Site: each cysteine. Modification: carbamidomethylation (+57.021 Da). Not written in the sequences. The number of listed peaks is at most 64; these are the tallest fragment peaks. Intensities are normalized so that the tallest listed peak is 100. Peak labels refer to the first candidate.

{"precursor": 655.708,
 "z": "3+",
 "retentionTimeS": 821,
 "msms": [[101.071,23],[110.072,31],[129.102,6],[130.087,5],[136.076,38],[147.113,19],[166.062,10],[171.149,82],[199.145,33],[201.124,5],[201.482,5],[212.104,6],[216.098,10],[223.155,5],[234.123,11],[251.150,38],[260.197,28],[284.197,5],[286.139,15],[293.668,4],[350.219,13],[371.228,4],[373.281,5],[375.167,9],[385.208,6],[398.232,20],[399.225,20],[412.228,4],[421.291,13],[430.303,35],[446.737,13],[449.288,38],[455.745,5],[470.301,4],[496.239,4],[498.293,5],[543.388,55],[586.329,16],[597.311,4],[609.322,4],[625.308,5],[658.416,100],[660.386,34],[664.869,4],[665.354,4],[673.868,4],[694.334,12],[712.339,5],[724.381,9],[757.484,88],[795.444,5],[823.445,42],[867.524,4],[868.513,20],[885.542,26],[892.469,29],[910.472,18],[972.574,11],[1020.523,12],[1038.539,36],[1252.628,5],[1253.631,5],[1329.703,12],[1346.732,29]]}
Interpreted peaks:
immonium Q: 101.071
immonium H: 110.072
y1-H2O: 129.102
y1-NH3: 130.087
immonium Y: 136.076
y1: 147.113
VV-CO internal: 171.149
VV internal: 199.145
PN internal: 212.104
SQ internal: 216.098
LH-CO internal: 223.155
LH internal: 251.150
y2: 260.197
IGL internal: 284.197
DIG internal: 286.139
VLH internal: 350.219
y3: 373.281
PNY internal: 375.167
VDIG internal: 385.208
DIGL internal: 399.225
y4: 430.303
VVLH internal: 449.288
y5: 543.388
y6: 658.416
y12-H2O^2: 664.869
y12-NH3^2: 665.354
y12^2: 673.868
y7: 757.484
y8-H2O: 867.524
y8-NH3: 868.513
y8: 885.542
y9: 972.574
y12-NH3: 1329.703
y12: 1346.732
Candidate sequences:
  (+42.01)-KVVLHPNYSQVDIGLIK | 0.85
Modified residues: acetylation on the N-terminus | Molecular formula: C91H149N23O25 | Theoretical neutral mass: 1964.1095 Da | Matched intensity: 70% | Protein match: Haptoglobin (HP, P00738) | Location: 235-251 | Protein's organism: Homo sapiens | Neutral mass: 1964.102 Da | Order not shown by the fragments: K1-H5, P6-Y8

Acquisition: The sample under study is from Homo sapiens. Fragmentation technique: HCD.